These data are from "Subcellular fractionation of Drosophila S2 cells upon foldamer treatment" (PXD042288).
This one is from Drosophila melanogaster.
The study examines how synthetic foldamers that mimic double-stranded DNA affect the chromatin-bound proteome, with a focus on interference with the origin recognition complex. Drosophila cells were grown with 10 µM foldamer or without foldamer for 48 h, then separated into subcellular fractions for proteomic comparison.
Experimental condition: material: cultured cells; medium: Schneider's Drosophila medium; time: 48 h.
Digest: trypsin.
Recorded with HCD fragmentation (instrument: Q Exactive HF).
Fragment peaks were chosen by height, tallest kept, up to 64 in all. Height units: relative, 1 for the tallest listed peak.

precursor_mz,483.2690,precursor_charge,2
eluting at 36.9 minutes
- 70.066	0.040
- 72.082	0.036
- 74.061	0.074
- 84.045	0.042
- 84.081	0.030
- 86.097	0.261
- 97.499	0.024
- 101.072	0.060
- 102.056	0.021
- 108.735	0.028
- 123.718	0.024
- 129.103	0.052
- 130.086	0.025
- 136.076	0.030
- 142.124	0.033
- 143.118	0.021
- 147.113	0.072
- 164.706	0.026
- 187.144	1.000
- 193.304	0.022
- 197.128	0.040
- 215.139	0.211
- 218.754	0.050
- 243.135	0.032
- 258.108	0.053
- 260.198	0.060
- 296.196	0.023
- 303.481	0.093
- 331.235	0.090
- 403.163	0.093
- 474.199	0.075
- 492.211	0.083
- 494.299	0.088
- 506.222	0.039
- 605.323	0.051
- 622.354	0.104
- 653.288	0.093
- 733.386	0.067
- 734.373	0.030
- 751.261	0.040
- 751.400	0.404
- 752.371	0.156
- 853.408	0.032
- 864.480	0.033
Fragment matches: [(147.113, "y1 +K"), (260.198, "y2 +L"), (331.235, "y3 +A"), (494.299, "y4 +Y"), (622.354, "y5 +Q"), (751.400, "y6 +E"), (864.480, "y7 +L"), (215.139, "b2 +TL"), (129.103, "y1-H2O"), (130.086, "y1-NH3"), (733.386, "y6-H2O"), (734.373, "y6-NH3"), (197.128, "b2-H2O"), (74.061, "a1"), (187.144, "a2"), (243.135, "int LE"), (258.108, "int EQ"), (492.211, "int EQYA"), (84.045, "immonium E-H2O"), (84.081, "immonium K-NH3"), (86.097, "immonium L/I"), (101.072, "immonium Q"), (102.056, "immonium E"), (136.076, "immonium Y")]
Assignment: TLEQYALK
Certainty: near certain, 99%
Mods: none
Molecular formula: C44H72N10O14
Monoisotopic mass: 964.5229 Da
Mass error: +0.5 ppm
Cleavages seen: 7 of 7
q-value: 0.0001
Taxon: Drosophila melanogaster
Order not shown by the fragments: none